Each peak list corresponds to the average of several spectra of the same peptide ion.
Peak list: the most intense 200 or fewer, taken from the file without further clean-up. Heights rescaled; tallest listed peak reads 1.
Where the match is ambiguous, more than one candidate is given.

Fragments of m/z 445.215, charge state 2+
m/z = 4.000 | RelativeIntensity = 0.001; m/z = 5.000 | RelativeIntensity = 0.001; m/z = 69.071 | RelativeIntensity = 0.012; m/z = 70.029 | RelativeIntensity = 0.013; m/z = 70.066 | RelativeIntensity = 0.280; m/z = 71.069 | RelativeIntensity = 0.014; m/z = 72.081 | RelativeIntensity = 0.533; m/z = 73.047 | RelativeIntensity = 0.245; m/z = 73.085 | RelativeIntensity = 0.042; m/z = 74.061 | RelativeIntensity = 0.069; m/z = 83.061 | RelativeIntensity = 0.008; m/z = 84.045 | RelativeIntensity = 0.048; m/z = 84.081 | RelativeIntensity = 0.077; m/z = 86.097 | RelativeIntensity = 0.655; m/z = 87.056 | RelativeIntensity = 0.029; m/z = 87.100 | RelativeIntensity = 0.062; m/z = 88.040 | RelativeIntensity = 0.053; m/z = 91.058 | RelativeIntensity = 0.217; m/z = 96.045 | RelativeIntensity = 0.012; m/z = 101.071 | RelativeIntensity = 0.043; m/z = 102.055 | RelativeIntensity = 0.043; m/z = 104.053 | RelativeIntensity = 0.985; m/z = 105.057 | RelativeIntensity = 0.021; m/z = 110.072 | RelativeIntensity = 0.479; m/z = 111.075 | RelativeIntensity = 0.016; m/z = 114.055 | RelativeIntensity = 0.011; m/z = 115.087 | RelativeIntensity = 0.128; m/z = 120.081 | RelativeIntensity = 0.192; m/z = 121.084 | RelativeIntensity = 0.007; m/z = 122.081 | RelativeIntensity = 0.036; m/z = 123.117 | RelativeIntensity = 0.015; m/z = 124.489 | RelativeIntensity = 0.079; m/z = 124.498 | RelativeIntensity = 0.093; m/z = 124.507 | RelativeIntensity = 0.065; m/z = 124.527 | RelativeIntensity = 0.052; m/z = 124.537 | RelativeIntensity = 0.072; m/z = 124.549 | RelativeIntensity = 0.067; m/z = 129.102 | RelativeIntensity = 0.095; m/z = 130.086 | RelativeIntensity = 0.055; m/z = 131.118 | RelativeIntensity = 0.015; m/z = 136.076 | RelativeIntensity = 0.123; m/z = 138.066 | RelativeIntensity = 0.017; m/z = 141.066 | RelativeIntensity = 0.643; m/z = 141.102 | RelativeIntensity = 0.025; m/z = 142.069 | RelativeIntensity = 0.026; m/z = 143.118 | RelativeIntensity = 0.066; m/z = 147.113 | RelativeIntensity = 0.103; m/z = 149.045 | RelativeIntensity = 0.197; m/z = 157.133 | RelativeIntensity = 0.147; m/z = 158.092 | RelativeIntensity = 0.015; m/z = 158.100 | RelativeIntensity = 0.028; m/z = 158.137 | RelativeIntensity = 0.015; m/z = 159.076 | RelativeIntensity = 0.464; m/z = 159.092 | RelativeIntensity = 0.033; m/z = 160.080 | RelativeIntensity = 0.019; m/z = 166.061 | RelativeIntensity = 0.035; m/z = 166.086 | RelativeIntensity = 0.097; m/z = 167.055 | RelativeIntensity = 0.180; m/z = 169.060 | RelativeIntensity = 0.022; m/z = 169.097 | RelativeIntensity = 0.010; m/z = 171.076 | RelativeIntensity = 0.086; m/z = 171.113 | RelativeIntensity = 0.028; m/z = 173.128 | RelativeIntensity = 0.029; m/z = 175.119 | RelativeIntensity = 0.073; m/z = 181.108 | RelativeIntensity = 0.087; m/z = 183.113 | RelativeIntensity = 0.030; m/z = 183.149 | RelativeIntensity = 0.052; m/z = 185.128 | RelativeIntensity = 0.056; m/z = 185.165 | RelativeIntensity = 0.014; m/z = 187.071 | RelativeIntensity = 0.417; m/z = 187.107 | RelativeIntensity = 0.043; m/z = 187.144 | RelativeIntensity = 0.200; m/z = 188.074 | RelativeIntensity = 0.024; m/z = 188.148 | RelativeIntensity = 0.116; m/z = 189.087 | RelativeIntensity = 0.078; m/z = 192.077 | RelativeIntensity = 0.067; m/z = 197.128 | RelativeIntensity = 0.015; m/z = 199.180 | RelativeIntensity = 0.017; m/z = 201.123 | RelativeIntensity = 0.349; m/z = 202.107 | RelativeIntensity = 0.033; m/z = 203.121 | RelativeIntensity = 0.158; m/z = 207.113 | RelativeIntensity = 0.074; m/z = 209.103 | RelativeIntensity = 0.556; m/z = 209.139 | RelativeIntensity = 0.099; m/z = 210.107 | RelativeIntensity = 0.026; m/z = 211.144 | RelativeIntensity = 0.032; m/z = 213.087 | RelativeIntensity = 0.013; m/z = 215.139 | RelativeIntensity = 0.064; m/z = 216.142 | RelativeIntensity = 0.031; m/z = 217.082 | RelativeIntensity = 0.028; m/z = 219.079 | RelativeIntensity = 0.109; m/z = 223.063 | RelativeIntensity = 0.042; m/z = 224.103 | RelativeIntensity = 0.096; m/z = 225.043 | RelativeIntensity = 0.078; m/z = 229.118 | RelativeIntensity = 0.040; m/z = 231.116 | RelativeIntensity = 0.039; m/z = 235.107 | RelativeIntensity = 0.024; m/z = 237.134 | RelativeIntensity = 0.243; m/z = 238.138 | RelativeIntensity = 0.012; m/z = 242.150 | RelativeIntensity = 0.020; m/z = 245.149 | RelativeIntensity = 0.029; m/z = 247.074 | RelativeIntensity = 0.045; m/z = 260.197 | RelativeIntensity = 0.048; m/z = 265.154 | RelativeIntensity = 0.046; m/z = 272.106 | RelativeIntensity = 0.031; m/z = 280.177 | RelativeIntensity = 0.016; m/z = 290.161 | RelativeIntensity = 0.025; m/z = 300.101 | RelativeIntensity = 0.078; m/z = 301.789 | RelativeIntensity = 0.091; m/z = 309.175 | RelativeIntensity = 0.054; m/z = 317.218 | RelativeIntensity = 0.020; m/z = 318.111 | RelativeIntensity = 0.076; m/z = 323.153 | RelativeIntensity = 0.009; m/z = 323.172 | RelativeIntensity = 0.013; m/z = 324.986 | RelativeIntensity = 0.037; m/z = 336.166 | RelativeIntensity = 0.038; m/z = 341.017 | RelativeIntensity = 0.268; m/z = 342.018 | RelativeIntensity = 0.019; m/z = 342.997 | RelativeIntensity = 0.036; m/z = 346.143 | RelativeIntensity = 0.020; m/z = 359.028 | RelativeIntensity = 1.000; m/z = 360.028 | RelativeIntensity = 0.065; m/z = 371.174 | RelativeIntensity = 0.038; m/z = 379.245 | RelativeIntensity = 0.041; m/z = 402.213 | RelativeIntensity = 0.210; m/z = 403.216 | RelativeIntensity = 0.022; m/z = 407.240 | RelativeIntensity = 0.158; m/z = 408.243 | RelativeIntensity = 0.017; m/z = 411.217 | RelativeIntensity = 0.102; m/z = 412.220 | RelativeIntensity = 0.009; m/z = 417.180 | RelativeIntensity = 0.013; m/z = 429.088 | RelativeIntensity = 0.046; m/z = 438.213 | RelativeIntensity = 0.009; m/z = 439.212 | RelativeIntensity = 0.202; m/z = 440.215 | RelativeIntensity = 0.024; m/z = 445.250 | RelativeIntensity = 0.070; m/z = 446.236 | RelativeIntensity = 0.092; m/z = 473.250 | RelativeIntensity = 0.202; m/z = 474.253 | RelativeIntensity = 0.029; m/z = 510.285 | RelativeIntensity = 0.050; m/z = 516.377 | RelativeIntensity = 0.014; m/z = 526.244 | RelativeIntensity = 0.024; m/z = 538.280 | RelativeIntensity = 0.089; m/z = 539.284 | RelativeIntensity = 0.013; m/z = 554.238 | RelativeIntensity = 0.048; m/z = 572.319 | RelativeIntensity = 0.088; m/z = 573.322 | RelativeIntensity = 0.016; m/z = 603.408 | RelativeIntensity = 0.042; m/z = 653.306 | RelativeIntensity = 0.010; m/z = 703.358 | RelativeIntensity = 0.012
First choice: ADMVAHVF - 0.99
Mods: none | Theoretical neutral mass: 888.4164 Da | Share of listed intensity explained: 31% | Cleavages seen: 6 of 7 | Protein match: Ubiquinone/menaquinone biosynthesis C-methyltransferase UbiE (ubiE, P0A887) | Residues: 22-29
Ion assignments:
ion	m/z
immonium V	72.081
immonium V iso1	73.085
immonium D	88.040
immonium M	104.053
immonium M iso1	105.057
immonium H	110.072
immonium H iso1	111.075
immonium F	120.081
immonium F iso1	121.084
a2	159.076
a2 iso1	160.080
y1	166.086
b2-H2O	169.060
b2	187.071
b2 iso1	188.074
y2	265.154
b3-H2O	300.101
b3	318.111
DMV internal	346.143
y3	402.213
y3 iso1	403.216
VAHV internal	407.240
VAHV internal iso1	408.243
b4	417.180
MVAH internal	439.212
MVAH internal iso1	440.215
y4	473.250
y4 iso1	474.253
y5	572.319
y5 iso1	573.322
y6	703.358

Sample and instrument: Organism of origin: Escherichia coli. Precursor fragmentation: HCD.